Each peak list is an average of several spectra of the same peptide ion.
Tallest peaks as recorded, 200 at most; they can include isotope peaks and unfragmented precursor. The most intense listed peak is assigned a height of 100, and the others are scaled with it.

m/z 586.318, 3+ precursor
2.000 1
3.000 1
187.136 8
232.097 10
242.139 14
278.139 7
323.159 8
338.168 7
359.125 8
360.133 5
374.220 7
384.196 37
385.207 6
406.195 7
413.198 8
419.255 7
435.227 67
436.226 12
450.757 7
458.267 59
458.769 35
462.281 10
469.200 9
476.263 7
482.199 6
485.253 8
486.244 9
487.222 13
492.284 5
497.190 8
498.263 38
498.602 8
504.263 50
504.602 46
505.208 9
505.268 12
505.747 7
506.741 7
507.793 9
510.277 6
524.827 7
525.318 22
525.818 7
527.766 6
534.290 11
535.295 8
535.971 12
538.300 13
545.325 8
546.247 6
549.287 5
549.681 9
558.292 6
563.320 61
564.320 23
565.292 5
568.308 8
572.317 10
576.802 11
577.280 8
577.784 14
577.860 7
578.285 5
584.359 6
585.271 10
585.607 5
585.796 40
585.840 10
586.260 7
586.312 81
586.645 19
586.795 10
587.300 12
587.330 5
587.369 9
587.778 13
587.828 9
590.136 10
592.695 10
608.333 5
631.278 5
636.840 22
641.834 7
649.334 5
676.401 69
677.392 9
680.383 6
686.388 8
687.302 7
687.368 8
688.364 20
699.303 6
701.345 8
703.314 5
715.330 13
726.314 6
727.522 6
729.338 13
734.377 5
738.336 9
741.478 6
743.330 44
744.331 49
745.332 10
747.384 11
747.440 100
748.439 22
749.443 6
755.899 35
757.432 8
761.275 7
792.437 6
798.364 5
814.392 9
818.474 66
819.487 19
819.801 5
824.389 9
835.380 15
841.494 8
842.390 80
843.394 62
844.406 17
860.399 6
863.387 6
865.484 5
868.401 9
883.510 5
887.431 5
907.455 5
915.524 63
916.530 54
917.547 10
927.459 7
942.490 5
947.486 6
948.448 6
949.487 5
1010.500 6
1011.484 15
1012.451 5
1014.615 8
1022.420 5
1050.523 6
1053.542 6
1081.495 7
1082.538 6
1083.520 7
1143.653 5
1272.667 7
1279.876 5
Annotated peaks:
  747.440 y6
  586.312 prec^3+
  842.390 b7
  676.401 y5
  435.227 y3
  818.474 y7
  915.524 y8
  843.394 b7 isotope
  563.320 y4
  458.267 y8^2+
  916.530 y8 isotope
  504.263 y13^3+
  504.602 y13^3+ isotope
  743.330 b6
  384.196 b3
  458.769 y8^2+ isotope
  755.899 y13^2+
  564.320 y4 isotope
  748.439 y6 isotope
  636.840 y11^2+
  819.487 y7 isotope
  586.645 prec^3+ isotope
  844.406 b7 2nd isotope
  715.330 a6
  436.226 y3 isotope
  747.384 y13-NH3^2+
  572.317 y10^2+
  917.547 y8 2nd isotope
  814.392 a7
  824.389 b7-H2O
  507.793 y9^2+
  485.253 b4
  497.190 int. HTEE
  1014.615 y9
  687.368 y12^2+
  338.168 y2
  505.747 b9^2+
  374.220 y6^2+
  1081.495 b10
  1272.667 y11
  1010.500 b9
  749.443 y6 2nd isotope
  360.133 int. TEE
  1143.653 y10
Rank 1: FVHTEEVPAALKPYR, 0.99
Modified residues: none | Theoretical neutral mass: 1755.9308 Da | Share of listed intensity explained: 58% | Order not shown by the fragments: F1-V2, Y14-R15

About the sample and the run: Origin (species): Zea mays. Note that fragmentation was by CID.